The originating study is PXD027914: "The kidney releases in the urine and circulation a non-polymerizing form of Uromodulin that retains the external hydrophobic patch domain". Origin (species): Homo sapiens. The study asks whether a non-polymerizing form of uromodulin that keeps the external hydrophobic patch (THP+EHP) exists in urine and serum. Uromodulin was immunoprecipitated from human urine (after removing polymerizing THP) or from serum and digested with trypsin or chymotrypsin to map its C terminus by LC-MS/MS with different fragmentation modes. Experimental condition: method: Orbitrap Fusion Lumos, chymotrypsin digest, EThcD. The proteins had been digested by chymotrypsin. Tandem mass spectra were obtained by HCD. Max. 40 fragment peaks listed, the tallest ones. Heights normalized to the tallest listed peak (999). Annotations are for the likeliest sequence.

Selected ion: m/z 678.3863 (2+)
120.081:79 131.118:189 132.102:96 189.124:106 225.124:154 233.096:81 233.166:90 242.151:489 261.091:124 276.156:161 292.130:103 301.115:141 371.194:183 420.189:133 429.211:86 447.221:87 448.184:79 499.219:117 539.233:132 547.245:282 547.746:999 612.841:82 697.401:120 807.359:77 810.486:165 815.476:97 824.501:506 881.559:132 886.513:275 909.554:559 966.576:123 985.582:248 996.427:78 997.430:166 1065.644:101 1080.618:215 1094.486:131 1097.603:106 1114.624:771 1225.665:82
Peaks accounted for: y1 +L 132.102 | y2 +G 189.124 | y3 +S 276.156 | y5 +GN 447.221 | y8 +RIV 815.476 | y9 +A 886.513 | y10 +V 985.582 | y11 +E 1114.624 | b2 +LQ 242.151 | b3 +E 371.194 | b6 +VAR 697.401 | b7 +I 810.486 | b8 +V 909.554 | b9 +G 966.576 | b10 +N 1080.618 | b12++ +SG 612.841 | y5-H2O 429.211 | y11-NH3 1097.603 | y12-NH3 1225.665 | b2-NH3 225.124 | a8 881.559
Proposed peptide: LQEVARIVGNSGL
Confidence: 99%
PTMs: none
Elemental formula: C58H102N18O19
Calculated monoisotopic mass: 1354.7569 Da
Mass error: +0.9 ppm
Explained intensity: 55%
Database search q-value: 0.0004
Protein's organism: Homo sapiens
Observed mass: 1354.758 Da
Peptide ends: one end was not made by the enzyme